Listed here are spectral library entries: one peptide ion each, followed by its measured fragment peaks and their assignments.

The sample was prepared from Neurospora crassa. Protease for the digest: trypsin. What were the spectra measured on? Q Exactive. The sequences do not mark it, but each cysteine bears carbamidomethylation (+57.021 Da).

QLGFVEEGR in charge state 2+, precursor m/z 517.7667
  (100.076;29)
  (110.061;11)
  (110.072;76)
  (120.081;100) imm. F
  (129.066;12)
  (129.103;45)
  (130.087;20)
  (136.076;36)
  (145.097;31)
  (147.113;26)
  (155.082;23)
  (158.093;19) y1-NH3
  (173.093;16)
  (175.119;55) y1
  (177.103;16)
  (185.165;27)
  (196.145;49)
  (197.129;30)
  (214.155;24) a2
  (217.082;14)
  (224.140;12) b2-H2O
  (225.099;20)
  (225.124;11) b2-NH3
  (232.141;25) y2
  (233.128;14)
  (270.109;14)
  (288.205;13)
  (302.219;11)
  (338.183;12)
  (347.230;13)
  (361.184;30) y3
  (460.252;11)
  (484.288;17)
  (485.299;13)
  (490.224;26) y4
  (589.296;33) y5
  (745.444;10)
  (793.385;62) y7
  (820.422;22)
  (860.474;12)
Conf.: very strong

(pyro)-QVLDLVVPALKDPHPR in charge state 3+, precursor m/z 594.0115
  (101.072;8) imm. Q
  (110.072;29) imm. H
  (120.081;61)
  (129.103;27)
  (136.076;26)
  (141.103;10)
  (147.113;8)
  (157.134;9)
  (159.092;8)
  (169.097;20)
  (171.149;7)
  (175.119;28) y1
  (183.113;19) a2
  (183.149;13)
  (184.074;12)
  (185.165;12)
  (187.144;8)
  (201.124;24)
  (213.160;13)
  (215.139;8)
  (229.119;45)
  (233.165;9)
  (235.145;8)
  (240.134;10)
  (272.173;14) y2
  (282.181;13) int(PAL)
  (324.192;11) b3
  (328.187;14) int(VLD)
  (342.205;8) int(LDL)
  (393.214;9)
  (439.219;17) b4
  (506.285;100) y4
  (515.794;26) y9++
  (525.305;13) int(PALKD)
  (850.458;8)
  (851.462;12)
  (862.485;8) y7
  (926.476;9)
  (933.523;8) y8
  (1030.580;24) y9
Conf.: very strong

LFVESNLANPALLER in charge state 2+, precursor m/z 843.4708
  (110.072;13)
  (120.081;100) imm. F
  (129.102;15)
  (136.076;39)
  (169.134;9)
  (175.119;40) y1
  (201.124;10) int(VE-CO)
  (219.149;18) int(FV-CO)
  (223.108;23)
  (229.119;15) int(VE)
  (233.093;25)
  (233.165;77) a2
  (247.145;16) int(FV)
  (251.103;23)
  (255.145;9)
  (261.160;84) b2
  (272.173;32)
  (282.181;9) int(PAL)
  (304.162;14) y2
  (313.114;9)
  (315.167;9) int(SNL)
  (332.161;24)
  (360.227;11) b3
  (417.250;17) y3
  (458.251;13)
  (530.327;5) y4
  (621.313;13)
  (698.421;60) y6
  (812.461;39) y7
  (845.404;27)
  (883.500;79) y8
  (996.582;28) y9
  (1017.454;18)
  (1110.624;24) y10
  (1187.546;14)
  (1188.556;27)
  (1197.660;41) y11
  (1326.704;28) y12
  (1335.610;15)
  (1425.749;9)
Conf.: strong

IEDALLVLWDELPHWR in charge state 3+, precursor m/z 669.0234
  (102.056;25) imm. E
  (104.053;18)
  (110.072;36) imm. H
  (120.081;74)
  (129.103;47)
  (130.066;23)
  (136.076;81)
  (141.102;20)
  (143.118;18)
  (147.113;21)
  (159.092;54) imm. W
  (173.129;45)
  (175.120;55) y1
  (184.074;100)
  (185.165;24)
  (187.071;18)
  (187.144;18)
  (199.180;19)
  (201.124;88)
  (213.160;25)
  (215.139;63) a2
  (227.176;31)
  (229.119;19)
  (243.136;31) b2
  (293.211;21)
  (298.140;25)
  (300.155;43) int(DAL)
  (316.113;19) int(EDA)
  (358.161;24) b3
  (413.240;24) int(DALL)
  (429.201;17) b4
  (595.310;72) y4
  (692.404;19)
  (807.429;21)
  (837.445;35) y6
  (908.480;30)
  (952.466;31) y7
  (1108.592;20)
  (1138.542;40) y8
  (1251.608;26) y9
Conf.: very strong

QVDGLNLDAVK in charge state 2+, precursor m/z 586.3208
  (101.072;12) a1
  (102.056;12)
  (110.072;29)
  (120.081;84)
  (129.103;64) y1-H2O
  (130.087;36) y1-NH3
  (136.076;55)
  (143.118;19) int(GL-CO)
  (147.113;49) y1
  (155.118;11)
  (159.092;11)
  (171.113;11) int(GL)
  (173.129;20)
  (175.119;29)
  (182.129;39)
  (183.113;100)
  (184.074;22)
  (192.102;12)
  (200.140;55) a2
  (211.108;32) b2-NH3
  (228.135;23) b2
  (234.124;19)
  (240.134;11)
  (244.166;17)
  (246.181;17) y2
  (262.119;15)
  (274.187;11)
  (317.219;22) y3
  (326.133;15) b3-NH3
  (343.159;11) b3
  (383.156;19) b4-NH3
  (414.198;12) int(NLDA)
  (432.245;19) y4
  (545.331;13) y5
  (609.299;19) b6-H2O
  (659.372;27) y6
  (829.474;11) y8
  (837.412;23) b8-H2O
  (908.453;12) b9-H2O
  (944.505;17) y9
Conf.: very strong